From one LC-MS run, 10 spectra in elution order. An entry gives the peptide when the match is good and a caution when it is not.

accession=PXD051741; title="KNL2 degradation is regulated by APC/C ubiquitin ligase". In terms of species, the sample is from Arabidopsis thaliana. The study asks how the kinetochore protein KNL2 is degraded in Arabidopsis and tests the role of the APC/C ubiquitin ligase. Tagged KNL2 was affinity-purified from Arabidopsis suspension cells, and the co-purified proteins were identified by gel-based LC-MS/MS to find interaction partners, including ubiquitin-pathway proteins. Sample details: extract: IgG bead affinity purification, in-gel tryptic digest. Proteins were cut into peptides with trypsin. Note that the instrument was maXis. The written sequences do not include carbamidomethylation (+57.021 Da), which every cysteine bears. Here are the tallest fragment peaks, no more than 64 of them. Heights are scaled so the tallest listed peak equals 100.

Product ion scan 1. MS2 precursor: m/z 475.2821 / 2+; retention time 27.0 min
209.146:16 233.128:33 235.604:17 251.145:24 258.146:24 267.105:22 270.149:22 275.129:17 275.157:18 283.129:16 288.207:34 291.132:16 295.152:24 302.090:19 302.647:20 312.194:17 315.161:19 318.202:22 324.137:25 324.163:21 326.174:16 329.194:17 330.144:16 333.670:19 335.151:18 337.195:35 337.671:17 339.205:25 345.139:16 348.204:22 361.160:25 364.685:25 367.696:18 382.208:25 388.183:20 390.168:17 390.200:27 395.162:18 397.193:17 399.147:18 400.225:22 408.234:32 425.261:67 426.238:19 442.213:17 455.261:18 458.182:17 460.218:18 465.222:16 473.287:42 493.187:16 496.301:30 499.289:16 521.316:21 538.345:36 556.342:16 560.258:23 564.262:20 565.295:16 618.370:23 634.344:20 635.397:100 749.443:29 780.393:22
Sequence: LSNPLHLR [high, 99%]
Assignments: {"635.397": "y5+", "425.261": "y3+", "538.345": "y4+", "408.234": "y3-NH3+", "749.443": "y6+", "618.370": "y5-NH3+", "348.204": "int(PLH)", "318.202": "y5++", "521.316": "y4-NH3+", "315.161": "b3+"}

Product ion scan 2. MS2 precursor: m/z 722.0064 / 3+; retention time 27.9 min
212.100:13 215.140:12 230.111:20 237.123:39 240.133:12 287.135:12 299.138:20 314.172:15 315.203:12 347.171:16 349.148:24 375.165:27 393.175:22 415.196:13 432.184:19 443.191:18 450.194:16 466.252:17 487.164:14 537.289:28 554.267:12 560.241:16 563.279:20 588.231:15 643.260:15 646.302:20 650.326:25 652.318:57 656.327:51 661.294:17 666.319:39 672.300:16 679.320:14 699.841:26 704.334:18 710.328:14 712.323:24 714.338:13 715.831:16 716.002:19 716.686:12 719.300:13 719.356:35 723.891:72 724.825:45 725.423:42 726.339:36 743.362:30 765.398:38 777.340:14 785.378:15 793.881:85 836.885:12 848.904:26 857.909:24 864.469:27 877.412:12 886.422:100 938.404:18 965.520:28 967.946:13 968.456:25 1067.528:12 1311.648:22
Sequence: GATYGQTSSPFGNNNHAEIAK [fairly high, 90%]
Assignments: {"886.422": "y17++", "793.881": "y15++", "656.327": "y12++", "765.398": "y7-NH3+", "743.362": "y14++", "375.165": "b4-H2O+", "699.841": "y13++", "848.904": "y16-H2O++", "968.456": "y18++ M+1", "349.148": "int(YGQ)", "857.909": "y16++", "1311.648": "y12+", "393.175": "b4+", "230.111": "b3+", "716.002": "p-H2O+++", "432.184": "b5-H2O+", "661.294": "b7-H2O+", "560.241": "b6-H2O+", "450.194": "b5+", "785.378": "y15-NH3++", "314.172": "int(AEI)", "679.320": "y19+++", "967.946": "y18++", "212.100": "b3-H2O+", "877.412": "y17-H2O++", "287.135": "int(GQT)", "1067.528": "y10+"}

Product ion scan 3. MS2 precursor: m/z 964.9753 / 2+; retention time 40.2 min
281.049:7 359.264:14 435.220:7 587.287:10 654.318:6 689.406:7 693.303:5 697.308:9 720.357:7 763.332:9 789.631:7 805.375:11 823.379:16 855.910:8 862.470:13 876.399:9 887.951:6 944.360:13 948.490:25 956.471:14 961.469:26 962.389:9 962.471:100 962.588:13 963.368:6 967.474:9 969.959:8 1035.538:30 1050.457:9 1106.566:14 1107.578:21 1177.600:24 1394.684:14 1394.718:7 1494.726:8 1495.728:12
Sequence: LSSFTSEAASSSDNSVLVK [fairly high, 90%]
Assignments: {"1035.538": "y10+", "948.490": "y9+", "1177.600": "y12+", "823.379": "b8+", "1106.566": "y11+", "956.471": "p-NH3++", "359.264": "y3+", "1495.728": "y15+ M+1", "805.375": "b8-H2O+", "1050.457": "b11-H2O+", "876.399": "b9-H2O+", "855.910": "y17-H2O++", "1494.726": "y15+", "435.220": "b4+"}

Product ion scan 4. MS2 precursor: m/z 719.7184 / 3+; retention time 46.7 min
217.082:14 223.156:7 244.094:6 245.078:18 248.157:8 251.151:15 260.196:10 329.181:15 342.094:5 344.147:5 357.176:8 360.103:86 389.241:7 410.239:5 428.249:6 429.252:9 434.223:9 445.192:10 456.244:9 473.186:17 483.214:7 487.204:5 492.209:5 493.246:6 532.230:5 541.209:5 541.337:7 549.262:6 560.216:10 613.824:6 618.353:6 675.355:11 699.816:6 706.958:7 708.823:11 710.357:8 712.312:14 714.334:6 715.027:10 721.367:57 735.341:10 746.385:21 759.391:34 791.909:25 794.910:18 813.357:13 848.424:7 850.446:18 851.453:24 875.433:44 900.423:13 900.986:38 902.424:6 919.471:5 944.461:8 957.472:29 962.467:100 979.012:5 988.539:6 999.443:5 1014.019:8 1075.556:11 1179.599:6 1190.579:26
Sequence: GEGIVIAPHVAGHMLGGSIWR [fairly high, 90%]
Assignments: {"900.986": "y17++", "759.391": "y14++", "851.453": "y16++", "794.910": "y15++", "329.181": "a4+", "675.355": "y6+", "456.244": "b5+", "357.176": "b4+", "244.094": "b3+", "428.249": "a5+", "919.471": "y8+"}

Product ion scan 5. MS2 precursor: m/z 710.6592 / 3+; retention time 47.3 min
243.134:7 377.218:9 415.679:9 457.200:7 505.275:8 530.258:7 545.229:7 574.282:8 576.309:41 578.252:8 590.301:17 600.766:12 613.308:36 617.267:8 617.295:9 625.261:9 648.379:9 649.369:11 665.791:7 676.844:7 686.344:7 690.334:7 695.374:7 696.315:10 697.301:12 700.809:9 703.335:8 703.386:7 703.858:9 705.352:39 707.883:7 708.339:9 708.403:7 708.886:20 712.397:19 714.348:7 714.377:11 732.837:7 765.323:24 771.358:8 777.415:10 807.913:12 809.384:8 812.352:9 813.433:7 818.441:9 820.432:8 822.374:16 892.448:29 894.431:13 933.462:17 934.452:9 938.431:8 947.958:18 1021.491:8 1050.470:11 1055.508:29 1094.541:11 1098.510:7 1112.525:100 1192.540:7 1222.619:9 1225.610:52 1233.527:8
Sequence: QFYEGALEDGSDIEAQTTR [high, 99%]
Assignments: {"576.309": "y5+", "705.352": "y6+", "933.462": "y8+", "625.261": "b5+", "377.218": "y3+", "818.441": "y7+", "505.275": "y4+", "809.384": "b7+", "938.431": "b8+", "1192.540": "y11+", "530.258": "y10-H2O++"}

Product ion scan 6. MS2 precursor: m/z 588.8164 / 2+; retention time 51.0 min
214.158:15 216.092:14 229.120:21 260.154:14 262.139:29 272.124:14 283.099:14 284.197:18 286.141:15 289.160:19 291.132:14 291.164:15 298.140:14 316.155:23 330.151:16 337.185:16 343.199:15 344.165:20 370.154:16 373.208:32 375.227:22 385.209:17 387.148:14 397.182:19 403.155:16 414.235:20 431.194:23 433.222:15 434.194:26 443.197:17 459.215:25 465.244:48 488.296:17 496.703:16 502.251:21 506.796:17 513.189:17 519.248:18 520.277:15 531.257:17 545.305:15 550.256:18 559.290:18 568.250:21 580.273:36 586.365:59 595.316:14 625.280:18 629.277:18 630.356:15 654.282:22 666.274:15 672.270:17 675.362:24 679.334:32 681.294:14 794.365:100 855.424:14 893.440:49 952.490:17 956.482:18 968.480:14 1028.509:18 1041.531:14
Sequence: GLLVDVDGFNK [high, 99%]
Assignments: {"794.365": "y7+", "893.440": "y8+", "465.244": "y4+", "580.273": "y5+", "679.334": "y6+", "284.197": "b3+", "387.148": "int(DVDG)", "272.124": "int(VDG)"}

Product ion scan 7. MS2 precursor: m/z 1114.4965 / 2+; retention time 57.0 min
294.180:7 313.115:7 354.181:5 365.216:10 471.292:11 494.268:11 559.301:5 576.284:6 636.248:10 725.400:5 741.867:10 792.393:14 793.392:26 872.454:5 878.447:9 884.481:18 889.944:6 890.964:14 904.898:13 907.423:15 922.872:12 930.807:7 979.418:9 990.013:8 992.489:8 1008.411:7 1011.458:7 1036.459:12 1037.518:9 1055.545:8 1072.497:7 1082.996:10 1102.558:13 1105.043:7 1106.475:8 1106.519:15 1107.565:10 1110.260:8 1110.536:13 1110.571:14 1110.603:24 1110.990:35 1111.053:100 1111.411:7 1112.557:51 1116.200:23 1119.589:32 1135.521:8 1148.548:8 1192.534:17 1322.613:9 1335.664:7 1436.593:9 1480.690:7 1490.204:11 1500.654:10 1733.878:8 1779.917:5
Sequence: VLNM(+15.99)LCCWVEDPNSEAFK [fairly high, 90%]
Assignments: {"1192.534": "b9+", "907.423": "y8+", "792.393": "y7+", "1036.459": "y9+", "494.268": "y4+", "365.216": "y3+", "1436.593": "b11+", "1135.521": "y10+", "294.180": "y2+", "1008.411": "y16++"}

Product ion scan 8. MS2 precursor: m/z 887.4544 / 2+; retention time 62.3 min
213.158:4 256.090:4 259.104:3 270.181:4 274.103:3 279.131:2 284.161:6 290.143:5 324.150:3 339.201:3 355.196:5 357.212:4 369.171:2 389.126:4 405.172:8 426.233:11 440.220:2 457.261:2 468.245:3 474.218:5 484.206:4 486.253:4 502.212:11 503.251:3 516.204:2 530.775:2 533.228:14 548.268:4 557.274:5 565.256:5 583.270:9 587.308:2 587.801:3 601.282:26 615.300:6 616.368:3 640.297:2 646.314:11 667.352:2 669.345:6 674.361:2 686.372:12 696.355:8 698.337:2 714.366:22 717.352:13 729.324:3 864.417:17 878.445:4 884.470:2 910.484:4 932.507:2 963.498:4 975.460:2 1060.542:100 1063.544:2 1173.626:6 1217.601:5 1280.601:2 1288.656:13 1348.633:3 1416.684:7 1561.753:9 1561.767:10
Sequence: VLGSEDLPVFALQDDR [high, 99%]
Assignments: {"1060.542": "y9+", "601.282": "b6+", "714.366": "b7+", "864.417": "y7+", "533.228": "y4+", "717.352": "y6+", "1288.656": "y11+", "686.372": "a7+", "646.314": "y5+", "583.270": "b6-H2O+", "1561.753": "y14+", "405.172": "y3+", "696.355": "b7-H2O+", "1173.626": "y10+", "290.143": "y2+", "213.158": "b2+", "357.212": "b4+", "878.445": "p-H2O++", "486.253": "b5+", "910.484": "b9+", "389.126": "int(GSED)", "270.181": "b3+", "256.090": "int(GSE-H2O)", "963.498": "y8+", "274.103": "int(GSE)", "468.245": "b5-H2O+", "339.201": "b4-H2O+", "516.204": "y4-NH3+", "530.775": "y9++", "587.308": "y10++"}

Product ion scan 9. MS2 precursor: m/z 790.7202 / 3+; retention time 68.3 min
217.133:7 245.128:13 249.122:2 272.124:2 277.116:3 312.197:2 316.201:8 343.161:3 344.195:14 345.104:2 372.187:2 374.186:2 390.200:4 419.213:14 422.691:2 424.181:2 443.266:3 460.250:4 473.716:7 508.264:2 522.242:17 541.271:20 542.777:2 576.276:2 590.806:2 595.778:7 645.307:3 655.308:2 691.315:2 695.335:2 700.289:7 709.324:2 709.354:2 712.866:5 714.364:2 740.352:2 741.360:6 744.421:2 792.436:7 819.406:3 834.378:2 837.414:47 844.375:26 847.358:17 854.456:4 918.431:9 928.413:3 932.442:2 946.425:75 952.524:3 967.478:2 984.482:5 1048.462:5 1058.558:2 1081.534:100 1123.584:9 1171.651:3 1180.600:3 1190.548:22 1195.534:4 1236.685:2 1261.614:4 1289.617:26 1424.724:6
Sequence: RPEDSDFVPFVPFPPDYFAK [fairly high, 90%]
Assignments: {"1081.534": "y9+", "946.425": "b8+", "837.414": "y7+", "1289.617": "b11+", "1190.548": "b10+", "541.271": "y9++", "522.242": "b9++", "847.358": "b7+", "419.213": "y7++", "344.195": "int(FVP)", "245.128": "int(PF)", "918.431": "a8+", "595.778": "b10++", "700.289": "b6+", "473.716": "b8++", "217.133": "int(PF-CO)", "1424.724": "y12+", "712.866": "y12++", "984.482": "y8+", "1261.614": "a11+", "645.307": "b11++", "1180.600": "y10+", "819.406": "y7-H2O+", "443.266": "int(VPFV)", "928.413": "b8-H2O+", "590.806": "y10++", "424.181": "b7++"}
Probable co-eluting peptide: GDVALGNVFFVIDGR, 2+, precursor 789.92. Ions: b3+ 272.124, b4+ 343.161, y4+ 460.250, y8+ 952.524, y10+ 1123.584

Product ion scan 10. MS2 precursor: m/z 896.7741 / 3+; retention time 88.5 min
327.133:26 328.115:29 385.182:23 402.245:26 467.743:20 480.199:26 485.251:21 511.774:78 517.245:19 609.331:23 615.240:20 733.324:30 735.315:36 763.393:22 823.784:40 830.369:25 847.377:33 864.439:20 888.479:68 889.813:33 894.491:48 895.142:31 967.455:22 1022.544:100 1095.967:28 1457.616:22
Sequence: DDPASFTLNPNFSLFPQFTFNLR [low, 60%]
Assignments: {"1022.544": "y8+", "511.774": "y8++", "847.377": "b8+", "328.115": "b3+", "402.245": "y3+", "615.240": "b6-H2O+", "864.439": "y14++"}